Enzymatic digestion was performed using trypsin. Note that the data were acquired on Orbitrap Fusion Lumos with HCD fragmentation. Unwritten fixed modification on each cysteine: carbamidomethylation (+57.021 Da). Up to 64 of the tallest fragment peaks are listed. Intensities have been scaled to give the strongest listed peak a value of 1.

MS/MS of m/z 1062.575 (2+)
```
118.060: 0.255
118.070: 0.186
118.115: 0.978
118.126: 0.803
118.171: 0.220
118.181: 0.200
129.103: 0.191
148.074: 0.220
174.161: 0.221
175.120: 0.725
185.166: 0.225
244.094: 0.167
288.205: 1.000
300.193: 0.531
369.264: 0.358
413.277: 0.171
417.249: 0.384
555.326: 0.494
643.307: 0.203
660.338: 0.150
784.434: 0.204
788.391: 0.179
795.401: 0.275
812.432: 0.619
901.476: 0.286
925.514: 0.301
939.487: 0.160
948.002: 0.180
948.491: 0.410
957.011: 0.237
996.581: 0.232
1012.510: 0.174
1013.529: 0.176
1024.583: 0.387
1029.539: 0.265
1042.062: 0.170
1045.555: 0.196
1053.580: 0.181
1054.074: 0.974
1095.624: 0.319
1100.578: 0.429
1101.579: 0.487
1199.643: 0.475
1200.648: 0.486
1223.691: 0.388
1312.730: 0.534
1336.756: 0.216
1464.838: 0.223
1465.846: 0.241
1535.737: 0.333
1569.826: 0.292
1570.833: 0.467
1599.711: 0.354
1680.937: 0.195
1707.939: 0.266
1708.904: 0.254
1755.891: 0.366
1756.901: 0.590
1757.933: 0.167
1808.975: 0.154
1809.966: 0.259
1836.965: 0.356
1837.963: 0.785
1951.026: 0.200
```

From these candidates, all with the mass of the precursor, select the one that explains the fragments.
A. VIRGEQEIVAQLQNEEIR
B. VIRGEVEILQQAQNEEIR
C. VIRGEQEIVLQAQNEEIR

Candidate A: VIRGEQEIVAQLQNEEIR. Matched b and y ions: 22 for A, 12 for B and 18 for C.

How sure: 0.99
Assigned peaks: y1+ = 175.120; y2+ = 288.205; y3+ = 417.249; y5+ = 660.338; y6+ = 788.391; y7+ = 901.476; y8+ = 1029.539; y9+ = 1100.578; y10+ = 1199.643; y11+ = 1312.730; y13+ = 1569.826; y15+ = 1755.891; b3+ = 369.264; b5+ = 555.326; b7+ = 812.432; b8+ = 925.514; b9+ = 1024.583; b10+ = 1095.624; b11+ = 1223.691; b12+ = 1336.756; b13+ = 1464.838; b15+ = 1707.939; b16+ = 1836.965; y5-NH3+ = 643.307; y8-NH3+ = 1012.510; y16-NH3++ = 948.002; b7-NH3+ = 795.401; a2+ = 185.166; a7+ = 784.434; p-H2O++ = 1053.580; p-NH3++ = 1054.074; internal-NE = 244.094; y9+ 13C = 1101.579; y10+ 13C = 1200.648; b13+ 13C = 1465.846; y13+ 13C = 1570.833; y15+ 13C = 1756.901